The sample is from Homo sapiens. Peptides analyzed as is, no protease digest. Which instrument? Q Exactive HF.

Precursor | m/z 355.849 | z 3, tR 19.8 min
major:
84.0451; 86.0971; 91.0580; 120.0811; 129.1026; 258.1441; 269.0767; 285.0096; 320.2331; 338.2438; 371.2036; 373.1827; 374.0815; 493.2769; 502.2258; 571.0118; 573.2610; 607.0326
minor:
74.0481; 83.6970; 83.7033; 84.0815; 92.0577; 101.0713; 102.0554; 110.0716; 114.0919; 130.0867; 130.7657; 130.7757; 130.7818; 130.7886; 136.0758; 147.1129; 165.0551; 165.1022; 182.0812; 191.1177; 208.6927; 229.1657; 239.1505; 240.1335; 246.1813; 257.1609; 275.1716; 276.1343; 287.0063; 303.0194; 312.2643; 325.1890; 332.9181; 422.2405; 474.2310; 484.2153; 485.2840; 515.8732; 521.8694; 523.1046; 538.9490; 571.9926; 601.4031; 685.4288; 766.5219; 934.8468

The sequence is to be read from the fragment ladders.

The neutral mass of the precursor (m/z 355.849, 3+) is 1064.525 Da.

y series, C-terminal end first, starting from the mass of water plus a proton (19.018):
y1 147.1129: +128.0951 = K
y2 275.1716: +128.0587 = Q
y3 422.2405: +147.0689 = F
y4 493.2769: +71.0364 = A
Step from the last y ion to MH+: 572.26 = a gap that this step does not resolve

Start at 1.007 (a proton) and follow the b series from the N-terminus:
b 373.1827: +372.1754 = a mass that would fit W + W
b 502.2258: +129.0431 = E
b 573.2610: +71.0352 = A

Sequence with mass gaps: [372.1754 Da]EAAFQK.

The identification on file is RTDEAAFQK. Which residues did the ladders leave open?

The gap of 372.1754 is RTD, calculated 372.176.
Whole peptide: calculated 1064.525 Da, measured 1064.525.

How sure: high
Explained peaks:
- y(1), 147.1129
- y(2), 275.1716
- y(3), 422.2405
- y(4), 493.2769
- b(3), 373.1827
- b(4), 502.2258
- b(5), 573.2610
- y(1)-H2O, 129.1026
- y(1)-NH3, 130.0867
- y(2)-H2O, 257.1609
- y(2)-NH3, 258.1441
- b(4)-H2O, 484.2153
- a(4), 474.2310
- imm E-H2O, 84.0451
- imm K-NH3, 84.0815
- imm Q, 101.0713
- imm E, 102.0554
- imm F, 120.0811